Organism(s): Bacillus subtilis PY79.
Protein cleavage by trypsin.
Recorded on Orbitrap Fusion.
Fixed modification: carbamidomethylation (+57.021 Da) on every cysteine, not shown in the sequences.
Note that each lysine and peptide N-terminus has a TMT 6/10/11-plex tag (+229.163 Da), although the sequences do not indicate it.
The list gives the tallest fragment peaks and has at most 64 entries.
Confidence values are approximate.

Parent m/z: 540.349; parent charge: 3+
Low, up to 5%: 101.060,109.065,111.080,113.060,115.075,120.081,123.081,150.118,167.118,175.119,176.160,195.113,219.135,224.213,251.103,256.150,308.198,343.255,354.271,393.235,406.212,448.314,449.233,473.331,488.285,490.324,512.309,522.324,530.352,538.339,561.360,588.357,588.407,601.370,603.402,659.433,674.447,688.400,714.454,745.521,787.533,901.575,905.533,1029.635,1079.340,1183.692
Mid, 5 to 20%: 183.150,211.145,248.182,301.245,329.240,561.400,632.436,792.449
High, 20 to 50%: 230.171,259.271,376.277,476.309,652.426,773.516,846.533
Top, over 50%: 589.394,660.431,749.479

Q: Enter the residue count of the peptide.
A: 10 residues in total.

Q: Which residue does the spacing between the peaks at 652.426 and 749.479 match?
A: Observed 97.053, residue mass 97.053, matched to proline (P).

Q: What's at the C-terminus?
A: Lysine, i.e. K.

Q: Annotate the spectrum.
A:
120.081: imm F
167.118: int PP-CO
183.150: int LP-CO
195.113: int PP
211.145: int LP
230.171: whole tag
301.245: a1
308.198: int LPP
329.240: b1
376.277: y1
448.314: a2
476.309: b2
561.400: a3
589.394: b3
632.436: a4
652.426: y3
660.431: b4
745.521: a5
749.479: y4
773.516: b5
846.533: y5

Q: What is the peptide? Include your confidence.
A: VFIALPPLYK
Confidence: 0.99

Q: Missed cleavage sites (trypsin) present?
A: The peptide contains none.